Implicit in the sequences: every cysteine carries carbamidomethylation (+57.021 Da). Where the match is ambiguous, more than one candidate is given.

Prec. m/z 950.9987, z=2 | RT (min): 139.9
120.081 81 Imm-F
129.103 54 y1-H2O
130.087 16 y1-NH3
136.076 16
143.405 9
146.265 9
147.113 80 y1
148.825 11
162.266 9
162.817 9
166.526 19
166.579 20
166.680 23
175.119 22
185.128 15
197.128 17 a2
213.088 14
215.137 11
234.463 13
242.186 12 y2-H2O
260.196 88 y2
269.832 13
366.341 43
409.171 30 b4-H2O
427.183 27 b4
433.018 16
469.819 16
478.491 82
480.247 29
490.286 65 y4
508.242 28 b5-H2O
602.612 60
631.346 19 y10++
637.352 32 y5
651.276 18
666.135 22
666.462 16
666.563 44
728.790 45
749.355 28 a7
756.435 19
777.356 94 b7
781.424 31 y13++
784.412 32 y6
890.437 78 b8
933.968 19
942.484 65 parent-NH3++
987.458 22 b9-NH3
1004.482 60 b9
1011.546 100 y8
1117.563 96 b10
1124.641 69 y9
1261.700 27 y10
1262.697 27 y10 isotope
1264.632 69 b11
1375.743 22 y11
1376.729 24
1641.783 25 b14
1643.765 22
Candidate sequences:
#1 [Gln->pyro-Glu]-QIDSVNHINLFFTELK (0.99)
Mods: cyclisation to pyroglutamate on the N-terminus | Precursor mass error: +5.1 ppm | Explained intensity: 67% | Species: Homo sapiens | Precursor neutral mass: 1899.983 Da

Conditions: Organism of origin: Homo sapiens. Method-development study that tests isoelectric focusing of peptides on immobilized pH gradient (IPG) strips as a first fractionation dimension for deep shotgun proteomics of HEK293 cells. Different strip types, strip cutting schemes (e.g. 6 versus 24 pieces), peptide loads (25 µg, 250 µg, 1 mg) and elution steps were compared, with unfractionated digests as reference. Digestion enzyme: trypsin. Fragmentation: HCD.